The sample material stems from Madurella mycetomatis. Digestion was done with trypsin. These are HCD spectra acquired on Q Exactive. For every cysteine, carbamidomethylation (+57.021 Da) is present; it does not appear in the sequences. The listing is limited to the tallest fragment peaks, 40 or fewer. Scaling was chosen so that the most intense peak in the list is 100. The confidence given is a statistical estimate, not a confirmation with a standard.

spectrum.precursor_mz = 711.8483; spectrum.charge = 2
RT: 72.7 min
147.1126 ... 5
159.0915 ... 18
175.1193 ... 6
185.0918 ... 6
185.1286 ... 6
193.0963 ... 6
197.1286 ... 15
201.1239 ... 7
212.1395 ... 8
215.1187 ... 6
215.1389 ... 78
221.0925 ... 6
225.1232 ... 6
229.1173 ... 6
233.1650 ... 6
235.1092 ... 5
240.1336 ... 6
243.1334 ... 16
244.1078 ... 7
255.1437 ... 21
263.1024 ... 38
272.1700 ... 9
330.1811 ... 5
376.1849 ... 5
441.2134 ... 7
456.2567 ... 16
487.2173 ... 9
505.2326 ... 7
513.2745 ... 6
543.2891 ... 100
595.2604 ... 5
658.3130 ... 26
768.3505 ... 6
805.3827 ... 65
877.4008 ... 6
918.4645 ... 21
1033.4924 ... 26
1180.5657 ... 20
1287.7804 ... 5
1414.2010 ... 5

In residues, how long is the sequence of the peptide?
12 residues in total.

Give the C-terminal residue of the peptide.
R (arginine).

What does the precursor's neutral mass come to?
Neutral mass: 1421.682 Da; formula: (m/z − 1.00728) × 2.

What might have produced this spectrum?
EIFDIFDSPSPR (near certain)

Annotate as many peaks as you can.
175.1193 y1 | 185.0918 internal SP | 201.1239 internal DI-CO | 215.1389 a2 | 225.1232 b2-H2O | 229.1173 internal DI | 235.1092 internal FD-CO | 243.1334 b2 | 255.1437 y2-NH3 | 263.1024 internal FD | 272.1700 y2 | 376.1849 internal IFD | 456.2567 y4 | 487.2173 b4-H2O | 505.2326 b4 | 543.2891 y5 | 658.3130 y6 | 805.3827 y7 | 918.4645 y8 | 1033.4924 y9 | 1180.5657 y10